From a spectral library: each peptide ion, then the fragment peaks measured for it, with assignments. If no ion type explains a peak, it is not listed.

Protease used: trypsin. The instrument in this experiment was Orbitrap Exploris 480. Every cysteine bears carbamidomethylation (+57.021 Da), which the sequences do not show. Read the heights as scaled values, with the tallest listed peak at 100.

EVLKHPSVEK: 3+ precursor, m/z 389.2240
#1 ion at 129.102, 100 (y1-H2O)
#2 ion at 130.086, 35 (y1-NH3)
#3 ion at 147.113, 87 (y1)
#4 ion at 185.092, 8 (int PS)
#5 ion at 201.123, 32 (a2)
#6 ion at 211.108, 6 (b2-H2O)
#7 ion at 242.186, 10 (int LK)
#8 ion at 258.145, 8 (y2-H2O)
#9 ion at 266.151, 6 (int PSV-H2O)
#10 ion at 276.156, 12 (y2)
#11 ion at 280.158, 45 (y5^2)
#12 ion at 284.161, 5 (int PSV)
#13 ion at 348.687, 11 (y6^2)
#14 ion at 375.222, 5 (y3)
#15 ion at 383.221, 17 (precursor-H2O^3)
#16 ion at 387.219, 7 (b7-H2O^2)
#17 ion at 413.202, 6 (int PSVE)
#18 ion at 462.255, 22 (y4)
#19 ion at 469.277, 7 (y8^2)
#20 ion at 559.308, 32 (y5)
#21 ion at 589.346, 10 (b5-H2O)
#22 ion at 696.369, 9 (y6)
Confidence: 0.99